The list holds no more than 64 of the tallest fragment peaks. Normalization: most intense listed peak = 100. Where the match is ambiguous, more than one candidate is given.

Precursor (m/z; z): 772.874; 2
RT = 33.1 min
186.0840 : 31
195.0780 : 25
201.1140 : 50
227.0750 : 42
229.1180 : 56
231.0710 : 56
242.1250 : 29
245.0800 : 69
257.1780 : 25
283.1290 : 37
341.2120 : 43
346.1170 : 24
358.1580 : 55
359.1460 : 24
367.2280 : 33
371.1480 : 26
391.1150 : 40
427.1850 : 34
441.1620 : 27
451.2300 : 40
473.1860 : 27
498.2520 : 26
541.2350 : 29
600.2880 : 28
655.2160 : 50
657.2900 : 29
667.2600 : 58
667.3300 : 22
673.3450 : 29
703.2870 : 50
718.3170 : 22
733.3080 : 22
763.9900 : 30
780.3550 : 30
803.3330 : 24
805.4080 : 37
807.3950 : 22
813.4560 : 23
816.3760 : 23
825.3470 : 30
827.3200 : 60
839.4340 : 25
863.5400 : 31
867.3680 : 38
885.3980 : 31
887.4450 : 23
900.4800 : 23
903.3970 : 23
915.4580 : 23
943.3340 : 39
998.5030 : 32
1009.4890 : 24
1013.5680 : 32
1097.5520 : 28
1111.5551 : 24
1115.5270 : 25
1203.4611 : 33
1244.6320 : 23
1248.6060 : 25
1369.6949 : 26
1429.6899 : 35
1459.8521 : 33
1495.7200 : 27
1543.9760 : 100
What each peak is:
245.08,b2+
358.16,b3+
703.29,b6+
227.08,b2-H2O+
1429.69,b13+
998.50,b9-H2O+
885.40,b8-H2O+
1097.55,b10-H2O+
473.19,b4+
1115.53,b10+
903.40,b8+
1244.63,b11+
816.38,b7+
Peptide: EDLDETISIVEANP
ID confidence: 99%
Alternative assignments: n/a
Cleavages seen: 9 of 13
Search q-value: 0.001
Protein: Syntaxin-6 (STX6, O43752)
Position in protein: 62-75
Protein's organism: Homo sapiens
Residues the ladder does not order: E1-D2, E5-T6, I9-V10, A12-N13

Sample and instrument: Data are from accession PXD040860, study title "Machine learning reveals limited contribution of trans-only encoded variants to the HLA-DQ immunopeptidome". The sample analysed here came from Homo sapiens. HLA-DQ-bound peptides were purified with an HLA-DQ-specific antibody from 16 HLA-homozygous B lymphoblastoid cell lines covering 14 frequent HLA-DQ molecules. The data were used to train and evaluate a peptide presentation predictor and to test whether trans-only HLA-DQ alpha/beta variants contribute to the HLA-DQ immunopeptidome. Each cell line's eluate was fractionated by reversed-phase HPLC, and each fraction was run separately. Recorded for this sample: run type: fraction series; strain: IHW09075; material: HLA-homozygous B lymphoblastoid cells; medium: RPMI with 15% fetal bovine serum and sodium pyruvate; extract: HLA-DQ-bound peptides (SPVL3 antibody affinity eluate); fraction: RP-HPLC fraction 23. Protease digestion: not performed. Instrument used: TripleTOF 5600.